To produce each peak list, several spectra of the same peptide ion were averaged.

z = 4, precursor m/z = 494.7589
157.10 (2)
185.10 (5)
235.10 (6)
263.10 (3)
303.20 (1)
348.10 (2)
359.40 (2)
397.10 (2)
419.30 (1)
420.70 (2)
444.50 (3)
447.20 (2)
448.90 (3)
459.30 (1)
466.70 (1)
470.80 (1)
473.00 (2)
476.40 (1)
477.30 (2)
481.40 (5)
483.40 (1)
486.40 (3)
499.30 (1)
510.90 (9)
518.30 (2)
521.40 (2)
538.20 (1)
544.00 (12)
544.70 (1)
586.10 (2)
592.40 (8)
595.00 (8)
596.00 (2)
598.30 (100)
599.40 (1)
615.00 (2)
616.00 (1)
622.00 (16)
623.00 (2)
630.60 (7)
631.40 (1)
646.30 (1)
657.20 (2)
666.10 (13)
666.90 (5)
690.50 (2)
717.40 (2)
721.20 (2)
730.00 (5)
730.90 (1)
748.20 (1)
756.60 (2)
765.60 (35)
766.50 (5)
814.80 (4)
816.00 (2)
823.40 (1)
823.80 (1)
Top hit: IAYVAQAAFTHLGHHPDK 99%
Modifications: none
Chemical formula: C91H134N26O24
Bond coverage: 7 of 17
Source protein: Elongation factor 3 (tef3, O94489)
Organism: Schizosaccharomyces pombe
Order not shown by the fragments: I1-A2, F9-K18
Peak identities:
ion	m/z
b2	185.10
y11 3+	420.70
y12 3+	444.50
y14 3+	510.90
y15 3+	544.00
y10 2+	595.00
y16 3+	598.30
y17 3+ or y11-NH3 2+	622.00
y11 2+	630.60
y12 2+	666.10
y13 2+	730.00
y14 2+	765.60
y15 2+	814.80

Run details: The sample was prepared from Schizosaccharomyces pombe. Fragmentation by CID. Fragments were measured at unit resolution, so match them within 0.5 m/z.